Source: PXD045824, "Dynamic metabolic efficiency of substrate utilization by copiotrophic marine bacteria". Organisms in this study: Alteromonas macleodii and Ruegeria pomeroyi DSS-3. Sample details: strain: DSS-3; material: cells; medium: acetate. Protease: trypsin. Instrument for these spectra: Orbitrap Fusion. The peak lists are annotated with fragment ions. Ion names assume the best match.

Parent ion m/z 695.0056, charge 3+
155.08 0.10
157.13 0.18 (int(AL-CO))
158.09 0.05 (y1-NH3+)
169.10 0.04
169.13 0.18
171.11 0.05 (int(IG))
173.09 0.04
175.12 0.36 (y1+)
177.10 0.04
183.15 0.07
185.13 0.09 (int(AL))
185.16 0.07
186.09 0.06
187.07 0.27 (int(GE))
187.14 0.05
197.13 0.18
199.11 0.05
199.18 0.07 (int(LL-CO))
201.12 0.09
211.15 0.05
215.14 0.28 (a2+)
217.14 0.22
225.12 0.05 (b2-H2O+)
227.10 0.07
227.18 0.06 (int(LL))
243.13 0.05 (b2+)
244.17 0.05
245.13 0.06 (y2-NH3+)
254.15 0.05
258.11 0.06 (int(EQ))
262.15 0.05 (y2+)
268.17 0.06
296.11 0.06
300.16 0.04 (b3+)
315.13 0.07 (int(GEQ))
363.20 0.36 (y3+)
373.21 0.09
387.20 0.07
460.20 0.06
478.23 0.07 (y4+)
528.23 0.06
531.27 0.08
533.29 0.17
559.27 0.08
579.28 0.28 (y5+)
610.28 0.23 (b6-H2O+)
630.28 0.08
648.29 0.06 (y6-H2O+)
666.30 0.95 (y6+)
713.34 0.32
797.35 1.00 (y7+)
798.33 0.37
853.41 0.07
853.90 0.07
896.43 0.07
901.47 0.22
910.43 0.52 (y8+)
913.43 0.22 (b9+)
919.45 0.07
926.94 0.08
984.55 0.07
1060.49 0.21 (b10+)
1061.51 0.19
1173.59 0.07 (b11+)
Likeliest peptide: EIGEQALDGFLLMSTDTSR
Assignment confidence: firm, 99%
Modified residues: none; Elemental formula: C88H143N23O33S; Theoretical neutral mass: 2081.9939 Da; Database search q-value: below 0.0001; Residues whose order the peaks leave open: E1-I2, E4-G9